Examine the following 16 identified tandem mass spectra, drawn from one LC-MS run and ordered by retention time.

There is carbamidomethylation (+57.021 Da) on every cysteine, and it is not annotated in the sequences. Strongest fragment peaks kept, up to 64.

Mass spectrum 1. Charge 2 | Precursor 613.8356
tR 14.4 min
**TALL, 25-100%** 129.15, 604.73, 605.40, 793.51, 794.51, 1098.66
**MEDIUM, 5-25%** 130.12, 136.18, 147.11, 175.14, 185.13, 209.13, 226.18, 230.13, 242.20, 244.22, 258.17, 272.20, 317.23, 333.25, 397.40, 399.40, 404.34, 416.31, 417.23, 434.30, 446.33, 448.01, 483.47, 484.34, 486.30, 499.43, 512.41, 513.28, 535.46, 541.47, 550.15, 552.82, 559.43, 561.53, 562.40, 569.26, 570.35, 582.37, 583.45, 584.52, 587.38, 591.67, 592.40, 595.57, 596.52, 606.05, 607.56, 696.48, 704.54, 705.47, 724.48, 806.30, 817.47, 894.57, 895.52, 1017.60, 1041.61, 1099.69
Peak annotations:
y1 175.14
y3 317.23
y4 446.33
y5 583.45
y6 696.48
y7 793.51
y7++ 397.40
y8 894.57
y8++ 448.01
y9 1041.61
y10 1098.66
b3 333.25
b4 434.30
b4-H2O 416.31
b5-H2O 513.28
y5 isotope 584.52
y7 isotope 794.51
y8 isotope 895.52
y10 isotope 1099.69
Best hit: KGFTPLHEAAR
Conf.: near certain, 99%
Competing matches: -
Theoretical neutral mass: 1225.6568 Da
Share of listed intensity explained: 41%

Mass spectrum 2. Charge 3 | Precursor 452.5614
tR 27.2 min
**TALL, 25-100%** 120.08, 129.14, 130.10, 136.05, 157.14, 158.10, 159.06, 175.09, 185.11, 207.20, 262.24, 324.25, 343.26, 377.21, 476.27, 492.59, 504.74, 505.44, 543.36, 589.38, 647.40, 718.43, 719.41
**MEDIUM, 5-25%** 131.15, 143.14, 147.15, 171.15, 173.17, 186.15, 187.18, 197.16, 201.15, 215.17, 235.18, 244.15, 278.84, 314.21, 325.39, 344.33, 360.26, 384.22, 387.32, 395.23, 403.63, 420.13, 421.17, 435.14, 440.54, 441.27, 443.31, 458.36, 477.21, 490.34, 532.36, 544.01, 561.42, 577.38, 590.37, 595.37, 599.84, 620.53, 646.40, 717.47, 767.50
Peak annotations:
y1 175.09
y3 387.32
y4 458.36
y5 595.37
y7 767.50
y7++ 384.22
y10++ 504.74
y11++ 561.42
b2 235.18
b6 589.38
b7 646.40
y1-H2O 157.14
a2 207.20
b5 or y9++ 476.27
imm(Y) 136.05
b6 isotope 590.37
Best hit: AYIGALGDHAPDR
Conf.: near certain, 99%
Competing matches: -
Theoretical neutral mass: 1354.6630 Da
Share of listed intensity explained: 30%

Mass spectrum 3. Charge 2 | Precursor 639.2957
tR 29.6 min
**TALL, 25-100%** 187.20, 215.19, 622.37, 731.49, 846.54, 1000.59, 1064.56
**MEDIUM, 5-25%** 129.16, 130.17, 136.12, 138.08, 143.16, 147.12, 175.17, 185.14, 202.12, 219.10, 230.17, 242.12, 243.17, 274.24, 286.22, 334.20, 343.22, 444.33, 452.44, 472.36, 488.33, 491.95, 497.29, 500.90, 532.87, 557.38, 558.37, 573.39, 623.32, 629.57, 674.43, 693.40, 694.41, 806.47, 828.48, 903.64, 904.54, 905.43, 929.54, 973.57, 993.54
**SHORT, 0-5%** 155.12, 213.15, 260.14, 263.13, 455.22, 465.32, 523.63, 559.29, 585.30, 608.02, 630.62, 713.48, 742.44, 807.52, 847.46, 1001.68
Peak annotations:
y1 147.12
y5 622.37
y6 693.40
y7 806.47
b2 230.17
b3 343.22
b4 472.36
b5 585.30
y1-H2O 129.16
b2-NH3 213.15
b4-NH3 455.22
a2 202.12
a4 444.33
a5 557.38
y5 isotope 623.32
y6 isotope 694.41
Best hit: DNLELAPAM(+15.99)CK
Conf.: very likely, 90%
Competing matches: -
Theoretical neutral mass: 1276.5792 Da
Share of listed intensity explained: 17%

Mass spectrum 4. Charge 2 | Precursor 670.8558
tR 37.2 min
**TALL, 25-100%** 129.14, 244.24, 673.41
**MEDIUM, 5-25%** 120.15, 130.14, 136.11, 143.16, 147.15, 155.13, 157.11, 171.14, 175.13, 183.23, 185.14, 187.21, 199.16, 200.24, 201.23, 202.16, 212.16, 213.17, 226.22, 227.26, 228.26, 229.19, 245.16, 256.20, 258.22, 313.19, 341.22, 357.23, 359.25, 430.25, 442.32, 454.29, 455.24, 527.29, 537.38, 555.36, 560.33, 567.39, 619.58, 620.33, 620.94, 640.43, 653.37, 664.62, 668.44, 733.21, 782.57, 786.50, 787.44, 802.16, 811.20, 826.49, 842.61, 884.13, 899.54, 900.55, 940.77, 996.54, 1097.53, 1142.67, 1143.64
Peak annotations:
y1 147.15
y2 244.24
y3 359.25
y6 560.33
y7 673.41
y8 786.50
y9 899.54
y12 1142.67
b2 199.16
b3 256.20
b4 313.19
b5 442.32
b6 555.36
b7 668.44
b12 1097.53
y1-H2O 129.14
y2-H2O 226.22
y3-H2O 341.22
b6-H2O 537.38
a2 171.14
a6 527.29
a7 640.43
y8 isotope 787.44
y9 isotope 900.55
y12 isotope 1143.64
Best hit: TPGGELILGGSDPK
Conf.: near certain, 99%
Competing matches: -
Theoretical neutral mass: 1339.6983 Da
Share of listed intensity explained: 51%

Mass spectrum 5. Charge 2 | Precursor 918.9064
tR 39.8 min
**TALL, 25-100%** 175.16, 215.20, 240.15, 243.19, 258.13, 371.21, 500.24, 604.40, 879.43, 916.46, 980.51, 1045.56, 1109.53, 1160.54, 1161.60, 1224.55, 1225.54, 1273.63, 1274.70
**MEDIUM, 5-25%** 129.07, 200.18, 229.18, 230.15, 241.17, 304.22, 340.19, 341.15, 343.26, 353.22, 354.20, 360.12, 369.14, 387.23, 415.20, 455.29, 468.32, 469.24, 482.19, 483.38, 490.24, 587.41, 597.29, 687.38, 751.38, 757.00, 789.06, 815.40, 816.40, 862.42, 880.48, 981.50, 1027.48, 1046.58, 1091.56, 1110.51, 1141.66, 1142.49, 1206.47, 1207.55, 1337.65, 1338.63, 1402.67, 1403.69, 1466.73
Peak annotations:
y1 175.16
y2 304.22
y3 490.24
y4 604.40
y5 751.38
y6 879.43
y7 980.51
y8 1109.53
y9 1224.55
y10 1337.65
y11 1466.73
b2 243.19
b3 371.21
b4 500.24
y9-NH3 1207.55
y12-H2O++ 789.06
b3-H2O 353.22
b3-NH3 354.20
b4-H2O 482.19
a2 215.20
a3 343.26
y6-NH3 or y13++ 862.42
y6 isotope 880.48
y7 isotope 981.50
y8 isotope 1110.51
y9 isotope 1225.54
y10 isotope 1338.63
Best hit: LEQELDETQM(+15.99)NWER
Conf.: near certain, 99%
Competing matches: -
Theoretical neutral mass: 1835.7996 Da
Share of listed intensity explained: 47%

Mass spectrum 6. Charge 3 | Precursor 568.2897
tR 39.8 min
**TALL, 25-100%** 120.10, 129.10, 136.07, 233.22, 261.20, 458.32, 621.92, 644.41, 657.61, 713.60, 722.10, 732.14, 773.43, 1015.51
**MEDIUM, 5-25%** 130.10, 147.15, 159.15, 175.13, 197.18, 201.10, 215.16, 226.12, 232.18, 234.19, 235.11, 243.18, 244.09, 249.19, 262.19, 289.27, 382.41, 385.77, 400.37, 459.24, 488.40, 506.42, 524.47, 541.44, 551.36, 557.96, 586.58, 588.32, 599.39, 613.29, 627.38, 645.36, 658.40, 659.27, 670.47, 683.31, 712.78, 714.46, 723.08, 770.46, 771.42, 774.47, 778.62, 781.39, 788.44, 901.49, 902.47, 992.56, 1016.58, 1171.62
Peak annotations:
y1 175.13
y2 232.18
y4 458.32
y5 644.41
y6 773.43
y7 901.49
y8 1015.51
y9++ 557.96
y10 1171.62
y10++ 586.58
y11++ 621.92
y12++ 657.61
y13++ 722.10
y14++ 778.62
b2 261.20
y2-NH3 215.16
b2-H2O 243.18
a2 233.22
imm(F) 120.10
imm(W) 159.15
y4 isotope 459.24
y5 isotope 645.36
y6 isotope 774.47
y7 isotope 902.47
y8 isotope 1016.58
Best hit: FLEAAGVNKEWPEGR
Conf.: near certain, 99%
Competing matches: -
Theoretical neutral mass: 1701.8475 Da
Share of listed intensity explained: 58%

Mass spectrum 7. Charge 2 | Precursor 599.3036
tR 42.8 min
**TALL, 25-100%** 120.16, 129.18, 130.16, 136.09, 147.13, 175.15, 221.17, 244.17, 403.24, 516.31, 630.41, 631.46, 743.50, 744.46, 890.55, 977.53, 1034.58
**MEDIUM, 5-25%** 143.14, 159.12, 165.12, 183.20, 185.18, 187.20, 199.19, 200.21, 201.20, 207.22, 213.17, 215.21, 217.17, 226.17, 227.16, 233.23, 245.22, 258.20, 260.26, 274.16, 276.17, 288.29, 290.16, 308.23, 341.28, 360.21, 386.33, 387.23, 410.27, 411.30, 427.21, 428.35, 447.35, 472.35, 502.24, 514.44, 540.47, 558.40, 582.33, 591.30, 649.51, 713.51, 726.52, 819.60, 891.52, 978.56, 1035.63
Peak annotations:
y1 175.15
y3 403.24
y4 516.31
y5 630.41
y6 743.50
y7 890.55
y8 977.53
y9 1034.58
b2 221.17
b3 308.23
b3-H2O 290.16
a4 427.21
imm(F) 120.16
y5 isotope 631.46
y6 isotope 744.46
y8 isotope 978.56
y9 isotope 1035.63
Best hit: YGSFLNLNNR
Conf.: near certain, 99%
Competing matches: -
Theoretical neutral mass: 1196.5938 Da
Share of listed intensity explained: 38%

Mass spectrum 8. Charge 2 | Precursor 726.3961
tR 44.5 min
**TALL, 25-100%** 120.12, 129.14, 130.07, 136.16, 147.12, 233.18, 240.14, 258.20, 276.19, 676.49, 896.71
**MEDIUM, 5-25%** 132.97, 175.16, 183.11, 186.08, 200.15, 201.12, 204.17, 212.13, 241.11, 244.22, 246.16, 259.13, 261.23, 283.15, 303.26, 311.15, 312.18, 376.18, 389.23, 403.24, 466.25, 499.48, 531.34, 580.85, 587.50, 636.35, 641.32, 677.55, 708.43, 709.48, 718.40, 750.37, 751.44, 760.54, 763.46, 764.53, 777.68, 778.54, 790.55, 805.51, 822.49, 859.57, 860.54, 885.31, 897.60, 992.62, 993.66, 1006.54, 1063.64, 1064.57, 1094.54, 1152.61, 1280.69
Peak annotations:
y1 147.12
y2 204.17
y3 303.26
y4 466.25
y6 676.49
y7 763.46
y9 992.62
y10 1063.64
b2 261.23
b3 389.23
y1-H2O 129.14
y2-H2O 186.08
a2 233.18
imm(F) 120.12
imm(Y) 136.16
y6 isotope 677.55
y7 isotope 764.53
y9 isotope 993.66
y10 isotope 1064.57
Best hit: LFQATQSPIYVGK
Conf.: near certain, 99%
Competing matches: -
Theoretical neutral mass: 1450.7820 Da
Share of listed intensity explained: 42%

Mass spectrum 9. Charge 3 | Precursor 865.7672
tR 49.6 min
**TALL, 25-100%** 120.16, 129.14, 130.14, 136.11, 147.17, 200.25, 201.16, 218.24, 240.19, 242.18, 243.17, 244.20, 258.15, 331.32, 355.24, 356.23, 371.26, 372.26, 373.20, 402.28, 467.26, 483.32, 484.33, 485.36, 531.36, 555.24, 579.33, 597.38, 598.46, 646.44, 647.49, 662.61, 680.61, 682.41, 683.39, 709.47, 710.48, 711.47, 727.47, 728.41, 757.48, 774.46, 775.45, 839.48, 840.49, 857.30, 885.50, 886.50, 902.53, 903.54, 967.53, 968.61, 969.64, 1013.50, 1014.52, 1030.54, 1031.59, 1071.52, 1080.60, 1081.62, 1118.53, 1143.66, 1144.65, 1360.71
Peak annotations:
y1 147.17
y2 218.24
y3 331.32
y4 402.28
y5 531.36
y6 646.44
y7 774.46
y8 902.53
y9 1030.54
y10 1143.66
b2 240.19
b3 355.24
b4 483.32
b4++ 242.18
b5 597.38
b6 710.48
b7 839.48
b8 967.53
b9 1080.60
b11++ 662.61
y1-H2O 129.14
b5-H2O 579.33
y7 isotope 775.45
b7 isotope 840.49
y8 isotope 903.54
b8 isotope 968.61
y9 isotope 1031.59
b9 isotope 1081.62
y10 isotope 1144.65
Best hit: (-17.03)-QKDKNIEQLNEELQQQDEAIAK
Conf.: near certain, 99%
Competing matches: -
Theoretical neutral mass: 2594.2824 Da
Share of listed intensity explained: 52%

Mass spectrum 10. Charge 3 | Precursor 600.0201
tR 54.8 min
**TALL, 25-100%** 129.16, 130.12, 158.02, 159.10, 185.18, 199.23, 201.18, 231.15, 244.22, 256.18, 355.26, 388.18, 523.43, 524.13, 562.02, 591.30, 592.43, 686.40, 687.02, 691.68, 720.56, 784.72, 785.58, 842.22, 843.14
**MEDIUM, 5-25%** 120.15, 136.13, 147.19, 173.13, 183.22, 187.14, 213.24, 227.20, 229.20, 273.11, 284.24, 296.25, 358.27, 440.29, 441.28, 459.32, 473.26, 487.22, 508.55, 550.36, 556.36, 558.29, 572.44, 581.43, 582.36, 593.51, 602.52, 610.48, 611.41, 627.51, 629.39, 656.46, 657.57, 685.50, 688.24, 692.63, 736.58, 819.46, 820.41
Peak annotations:
y1 147.19
y5 592.43
y6 720.56
y7 819.46
y10++ 581.43
y10+++ 388.18
y12++ 686.40
b2 227.20
y1-H2O 129.16
b3-H2O 296.25
a2 199.23
imm(Y) 136.13
Best hit: LISIPINDIVKPGYQK
Conf.: near certain, 99%
Competing matches: -
Theoretical neutral mass: 1797.0400 Da
Share of listed intensity explained: 18%

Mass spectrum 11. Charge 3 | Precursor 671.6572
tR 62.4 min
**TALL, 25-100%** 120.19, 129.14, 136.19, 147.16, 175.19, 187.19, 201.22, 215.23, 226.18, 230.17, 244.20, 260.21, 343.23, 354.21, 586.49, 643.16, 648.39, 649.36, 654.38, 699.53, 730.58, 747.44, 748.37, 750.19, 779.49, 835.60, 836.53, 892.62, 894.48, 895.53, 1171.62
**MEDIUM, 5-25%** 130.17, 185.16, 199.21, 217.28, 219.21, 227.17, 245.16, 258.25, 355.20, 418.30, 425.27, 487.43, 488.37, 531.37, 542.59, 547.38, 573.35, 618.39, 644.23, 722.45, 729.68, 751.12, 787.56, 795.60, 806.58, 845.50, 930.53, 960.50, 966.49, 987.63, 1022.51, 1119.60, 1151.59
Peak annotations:
y1 175.19
y3 418.30
y4 547.38
y5 648.39
y6 747.44
y7 894.48
y8 1022.51
y9 1151.59
y12++ 779.49
y14++ 892.62
b2 230.17
b3 343.23
b6 699.53
b9 1119.60
b7-NH3 845.50
b8-H2O++ 487.43
imm(F) 120.19
imm(Y) 136.19
y5 isotope 649.36
y6 isotope 748.37
y7 isotope 895.53
Best hit: NDLLDKYEQFVTEQDR
Conf.: near certain, 99%
Competing matches: -
Theoretical neutral mass: 2011.9487 Da
Share of listed intensity explained: 39%

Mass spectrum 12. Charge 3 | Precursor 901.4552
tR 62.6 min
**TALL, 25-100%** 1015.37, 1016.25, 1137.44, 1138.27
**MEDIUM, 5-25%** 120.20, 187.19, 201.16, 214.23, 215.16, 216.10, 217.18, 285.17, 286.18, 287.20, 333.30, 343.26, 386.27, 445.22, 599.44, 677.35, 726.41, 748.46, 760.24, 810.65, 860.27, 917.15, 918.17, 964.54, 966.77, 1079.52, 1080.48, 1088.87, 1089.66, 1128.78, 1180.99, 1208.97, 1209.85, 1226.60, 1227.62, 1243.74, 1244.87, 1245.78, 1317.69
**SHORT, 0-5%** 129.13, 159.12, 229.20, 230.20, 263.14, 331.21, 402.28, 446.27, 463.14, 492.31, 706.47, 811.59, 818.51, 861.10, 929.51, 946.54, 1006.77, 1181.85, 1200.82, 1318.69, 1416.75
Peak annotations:
y4 492.31
y15++ 810.65
y16++ 860.27
y17++ 917.15
y18++ 966.77
y19++ 1015.37
y19+++ 677.35
y20++ 1088.87
y21++ 1137.44
y22++ 1180.99
y24++ 1244.87
b4 343.26
y20-H2O++ 1079.52
a2 187.19
b2 or y2-NH3 215.16
imm(F) 120.20
Best hit: DVAGSPFPVNVTAQEAVSEVGRPYGR
Conf.: near certain, 99%
Competing matches: -
Theoretical neutral mass: 2701.3460 Da
Share of listed intensity explained: 48%

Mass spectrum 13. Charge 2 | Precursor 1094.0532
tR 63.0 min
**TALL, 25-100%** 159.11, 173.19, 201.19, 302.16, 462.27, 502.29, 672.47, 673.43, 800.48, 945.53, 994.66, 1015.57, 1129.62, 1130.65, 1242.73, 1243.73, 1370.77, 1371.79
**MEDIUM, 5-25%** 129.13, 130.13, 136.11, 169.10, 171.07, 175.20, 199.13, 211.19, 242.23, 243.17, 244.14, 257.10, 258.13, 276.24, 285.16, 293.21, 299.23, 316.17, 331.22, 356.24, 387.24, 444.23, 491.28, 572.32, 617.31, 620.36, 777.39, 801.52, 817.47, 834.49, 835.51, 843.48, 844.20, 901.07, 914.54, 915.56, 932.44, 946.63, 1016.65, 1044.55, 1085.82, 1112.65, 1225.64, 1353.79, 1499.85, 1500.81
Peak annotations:
y1 175.20
y2 276.24
y3 462.27
y5 672.47
y6 800.48
y7 914.54
y8 1015.57
y9 1129.62
y10 1242.73
y11 1370.77
y12 1499.85
y13++ 843.48
y14++ 901.07
b2 201.19
b3 387.24
b4 502.29
b6 817.47
b7 945.53
y3-H2O 444.23
y9-NH3 1112.65
y11-NH3 1353.79
a2 173.19
imm(W) 159.11
y5 isotope 673.43
y6 isotope 801.52
b7 isotope 946.63
y8 isotope 1016.65
y9 isotope 1130.65
y10 isotope 1243.73
y11 isotope 1371.79
y12 isotope 1500.81
Best hit: TVWDWEQLNTNKPIWTR
Conf.: near certain, 99%
Competing matches: -
Theoretical neutral mass: 2186.0909 Da
Share of listed intensity explained: 61%

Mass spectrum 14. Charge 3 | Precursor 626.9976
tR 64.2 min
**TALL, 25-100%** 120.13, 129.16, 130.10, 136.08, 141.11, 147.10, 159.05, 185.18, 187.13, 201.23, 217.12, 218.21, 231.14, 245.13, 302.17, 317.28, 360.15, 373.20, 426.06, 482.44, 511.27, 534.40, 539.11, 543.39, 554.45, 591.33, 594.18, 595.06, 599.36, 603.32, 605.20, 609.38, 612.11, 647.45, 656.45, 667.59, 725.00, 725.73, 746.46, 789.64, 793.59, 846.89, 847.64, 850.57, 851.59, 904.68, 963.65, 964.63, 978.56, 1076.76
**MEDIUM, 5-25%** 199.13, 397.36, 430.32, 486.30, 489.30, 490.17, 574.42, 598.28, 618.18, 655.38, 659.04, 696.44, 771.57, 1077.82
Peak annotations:
y1 147.10
y2 218.21
y3 317.28
y4 430.32
y5 543.39
y6 656.45
y7 793.59
y7++ 397.36
y8 850.57
y8++ 426.06
y9 963.65
y9++ 482.44
y10 1076.76
y10++ 539.11
y12++ 667.59
y13++ 725.00
y14++ 789.64
y15++ 846.89
y16++ 904.68
b2 187.13
b3 302.17
b13++ 725.73
y1-H2O 129.16
a2 159.05
y8 isotope 851.59
y9 isotope 964.63
y10 isotope 1077.82
Best hit: ADDEDEQLLGHLLIVAK
Conf.: near certain, 99%
Competing matches: -
Theoretical neutral mass: 1877.9735 Da
Share of listed intensity explained: 51%

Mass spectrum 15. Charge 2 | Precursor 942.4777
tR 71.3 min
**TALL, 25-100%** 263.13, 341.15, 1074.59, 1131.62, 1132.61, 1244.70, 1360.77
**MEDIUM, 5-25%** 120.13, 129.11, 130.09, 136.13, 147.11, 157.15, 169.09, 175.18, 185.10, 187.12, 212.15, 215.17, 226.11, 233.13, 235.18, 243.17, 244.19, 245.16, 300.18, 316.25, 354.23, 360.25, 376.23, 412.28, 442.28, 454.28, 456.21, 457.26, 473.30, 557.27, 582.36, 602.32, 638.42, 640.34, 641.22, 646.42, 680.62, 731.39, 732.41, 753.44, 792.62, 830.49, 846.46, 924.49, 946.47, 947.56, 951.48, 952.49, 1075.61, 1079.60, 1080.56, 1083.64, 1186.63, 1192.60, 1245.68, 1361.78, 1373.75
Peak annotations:
y1 175.18
y3 360.25
y4 473.30
y5 602.32
y6 731.39
y7 830.49
y9 1074.59
y10 1131.62
y11 1244.70
y12 1373.75
b2 185.10
b3 300.18
b6 640.34
b7 753.44
a2 or y1-H2O 157.15
imm(F) 120.13
y9 isotope 1075.61
y10 isotope 1132.61
y11 isotope 1245.68
Best hit: ALDPNEIGPFVEELANR
Conf.: near certain, 99%
Competing matches: -
Theoretical neutral mass: 1882.9425 Da
Share of listed intensity explained: 41%

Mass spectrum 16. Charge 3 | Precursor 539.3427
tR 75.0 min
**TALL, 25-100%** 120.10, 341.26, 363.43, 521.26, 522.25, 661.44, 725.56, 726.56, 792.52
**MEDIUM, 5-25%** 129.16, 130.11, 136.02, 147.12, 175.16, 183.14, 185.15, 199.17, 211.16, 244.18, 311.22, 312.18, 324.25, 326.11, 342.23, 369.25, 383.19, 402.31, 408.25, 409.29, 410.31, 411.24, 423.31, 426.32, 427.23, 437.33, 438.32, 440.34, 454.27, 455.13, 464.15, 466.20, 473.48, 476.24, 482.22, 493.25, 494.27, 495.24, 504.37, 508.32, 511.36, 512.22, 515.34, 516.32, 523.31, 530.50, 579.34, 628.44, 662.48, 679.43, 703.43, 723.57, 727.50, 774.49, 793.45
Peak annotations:
y1 147.12
y4 402.31
y5 515.34
y6 628.44
y7 725.56
y7++ 363.43
b2 183.14
b3 311.22
b4 408.25
b5 521.26
b7 679.43
b8 792.52
y1-H2O 129.16
b7-H2O 661.44
b8-H2O 774.49
b7-H2O isotope 662.48
y7 isotope 726.56
b8 isotope 793.45
Best hit: (-17.03)-QAKPLASLVPLILAAK
Conf.: near certain, 99%
Competing matches: -
Theoretical neutral mass: 1615.0073 Da
Share of listed intensity explained: 43%

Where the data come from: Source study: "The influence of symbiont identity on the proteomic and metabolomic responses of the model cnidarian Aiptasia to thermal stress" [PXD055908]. Taxonomy: Exaiptasia diaphana. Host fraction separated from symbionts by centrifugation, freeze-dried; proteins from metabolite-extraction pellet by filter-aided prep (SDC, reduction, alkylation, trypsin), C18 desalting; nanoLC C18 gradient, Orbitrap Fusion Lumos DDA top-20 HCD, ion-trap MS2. Conditions of this sample: material: host tissue fraction (symbionts removed). The protein sample was treated with trypsin for digestion. Acquired on Orbitrap Fusion Lumos with HCD. MS2 resolution: low (0.5 m/z tolerance).